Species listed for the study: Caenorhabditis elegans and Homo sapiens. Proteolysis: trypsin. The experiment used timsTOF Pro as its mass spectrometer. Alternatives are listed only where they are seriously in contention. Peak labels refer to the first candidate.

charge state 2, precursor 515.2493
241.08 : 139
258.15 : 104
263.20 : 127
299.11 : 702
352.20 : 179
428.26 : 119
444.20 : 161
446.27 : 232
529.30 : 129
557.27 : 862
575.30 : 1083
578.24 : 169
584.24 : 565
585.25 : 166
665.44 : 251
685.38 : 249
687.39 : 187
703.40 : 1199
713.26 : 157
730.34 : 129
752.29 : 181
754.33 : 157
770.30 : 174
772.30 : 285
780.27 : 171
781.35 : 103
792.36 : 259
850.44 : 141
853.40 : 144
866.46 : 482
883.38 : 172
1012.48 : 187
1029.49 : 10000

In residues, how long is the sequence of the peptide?
A total of 8 residues.

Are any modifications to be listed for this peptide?
Yes. Modification list: dioxidation on M1.

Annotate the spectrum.
446.27 [y4]; 575.30 [y5]; 703.40 [y6]; 352.20 [y6++]; 866.46 [y7]; 584.24 [b4]; 770.30 [b6]; 883.38 [b7]; 685.38 [y6-H2O]; 752.29 [b6-H2O]; 299.11 [a2]; 1029.49 [precursor]

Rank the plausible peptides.
- M[Dioxidation]YKEEGLK 90%

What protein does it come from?
Solute carrier family 25 member 3 (SLC25A3, Q00325, Homo sapiens), residues 207 to 214.